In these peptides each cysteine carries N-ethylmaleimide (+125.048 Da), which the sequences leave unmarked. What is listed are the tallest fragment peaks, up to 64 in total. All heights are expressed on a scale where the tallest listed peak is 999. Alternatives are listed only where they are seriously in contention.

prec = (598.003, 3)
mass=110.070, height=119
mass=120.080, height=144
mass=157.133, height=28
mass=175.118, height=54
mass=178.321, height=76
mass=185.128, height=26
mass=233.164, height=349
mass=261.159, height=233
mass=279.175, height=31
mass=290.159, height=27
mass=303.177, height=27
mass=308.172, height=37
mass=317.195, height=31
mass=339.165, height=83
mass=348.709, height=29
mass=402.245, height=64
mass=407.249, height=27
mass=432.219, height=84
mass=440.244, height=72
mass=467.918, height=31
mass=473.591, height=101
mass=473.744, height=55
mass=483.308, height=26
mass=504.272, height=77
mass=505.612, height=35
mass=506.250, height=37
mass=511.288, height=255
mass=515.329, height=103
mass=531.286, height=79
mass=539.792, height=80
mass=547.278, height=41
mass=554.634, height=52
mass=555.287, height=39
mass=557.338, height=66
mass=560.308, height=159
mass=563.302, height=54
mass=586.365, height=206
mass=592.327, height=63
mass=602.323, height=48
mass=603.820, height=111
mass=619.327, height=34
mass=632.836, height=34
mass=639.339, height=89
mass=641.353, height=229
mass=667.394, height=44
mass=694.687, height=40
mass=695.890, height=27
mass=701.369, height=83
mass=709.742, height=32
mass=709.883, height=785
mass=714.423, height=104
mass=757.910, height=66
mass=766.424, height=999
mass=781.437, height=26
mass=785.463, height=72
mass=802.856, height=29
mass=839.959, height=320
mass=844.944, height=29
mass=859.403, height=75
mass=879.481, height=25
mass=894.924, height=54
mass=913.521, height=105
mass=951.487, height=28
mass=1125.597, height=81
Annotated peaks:
110.070: immonium H
120.080: immonium F
157.133: int AL-CO
175.118: y1+
185.128: int AL
233.164: a2+
261.159: b2+
303.177: y2+
402.245: y3+
407.249: int LHR
440.244: b7++
473.591: y12+++
504.272: b8++
511.288: y13+++
515.329: y4+
539.792: b9++
560.308: y14+++
563.302: y10++
586.365: y5+
592.327: p-NH3+++
603.820: b10++
632.836: y11-NH3++
639.339: b11++
641.353: y11++
701.369: y12-NH3++
709.883: y12++
714.423: y6+
757.910: y13-NH3++
766.424: y13++
785.463: y7+
839.959: y14++
879.481: b7+
913.521: y8+
1125.597: y10+
Best hit: LFLHRPDQAQALVQR (prob. 99%)
PTMs: none; Chemical formula: C80H130N26O21; Share of listed intensity explained: 80%; Cleavages seen: 13 of 14; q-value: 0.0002; Protein match: AP complex subunit beta (FGENESH: predicted gene_13.143, A0A0K3CP35); Position in protein: 490-504; Organism: Rhodotorula toruloides; Order taken from the database: P6-D7

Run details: Organisms in this study: Yarrowia lipolytica and Rhodotorula toruloides. Recorded for this sample: strain: IFO0880; material: cells; method: label-free data-dependent acquisition, Orbitrap Fusion Lumos. Enzymatic digestion was performed using trypsin. Fragmentation type: HCD.